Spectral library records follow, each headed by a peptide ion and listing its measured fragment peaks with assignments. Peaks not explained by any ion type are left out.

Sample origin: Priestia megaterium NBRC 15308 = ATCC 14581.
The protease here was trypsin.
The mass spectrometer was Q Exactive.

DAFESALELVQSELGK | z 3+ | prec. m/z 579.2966
120.081	999	immonium F
129.102	330	y1-H2O
130.086	119	y1-NH3
147.113	172	y1
159.076	680	a2
186.123	179	y2-H2O
187.071	231	b2
199.071	100	int(ES-H2O)
204.134	547	y2
215.139	138	int(LE-CO)
217.082	133	int(ES)
228.134	136	int(VQ)
243.133	274	int(LE)
277.118	248	int(FE)
317.218	484	y3
322.174	113	y6-H2O++
428.250	105	y4-H2O
446.260	107	y4
533.293	624	y5
643.340	246	y6-H2O
644.326	676	y6-NH3
661.351	379	y6
760.421	341	y7
873.505	131	y8
Confidence: 99%